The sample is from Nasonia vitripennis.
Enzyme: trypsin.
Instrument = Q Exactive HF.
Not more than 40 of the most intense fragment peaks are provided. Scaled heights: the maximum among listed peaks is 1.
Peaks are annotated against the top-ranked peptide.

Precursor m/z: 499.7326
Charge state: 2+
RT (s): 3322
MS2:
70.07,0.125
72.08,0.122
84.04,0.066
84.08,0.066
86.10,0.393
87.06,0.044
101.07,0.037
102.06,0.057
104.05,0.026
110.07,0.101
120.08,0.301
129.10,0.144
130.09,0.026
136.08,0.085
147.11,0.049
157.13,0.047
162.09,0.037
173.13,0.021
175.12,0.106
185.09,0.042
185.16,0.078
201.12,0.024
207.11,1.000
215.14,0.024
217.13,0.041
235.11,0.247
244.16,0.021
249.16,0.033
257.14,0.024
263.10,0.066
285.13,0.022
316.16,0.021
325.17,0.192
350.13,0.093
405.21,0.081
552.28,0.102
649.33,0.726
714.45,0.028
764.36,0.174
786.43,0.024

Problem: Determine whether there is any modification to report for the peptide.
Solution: No, none.

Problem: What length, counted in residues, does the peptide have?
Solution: 8 amino acid residues.

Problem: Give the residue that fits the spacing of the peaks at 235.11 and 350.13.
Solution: With a residue mass of 115.03, aspartate (D) matches the gap of 115.02.

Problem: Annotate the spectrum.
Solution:
175.12 → y(1) +R
405.21 → y(3) +TE
552.28 → y(4) +F
649.33 → y(5) +P
325.17 → y(5)²⁺
764.36 → y(6) +D
235.11 → b(2) +SF
350.13 → b(3) +D
316.16 → y(5)-H2O²⁺
207.11 → a(2)
263.10 → internal FD
70.07 → Imm-P
84.04 → Imm-E-H2O
102.06 → Imm-E
120.08 → Imm-F

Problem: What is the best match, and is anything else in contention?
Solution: SFDPFTER
Conf.: 0.99
Also possible: none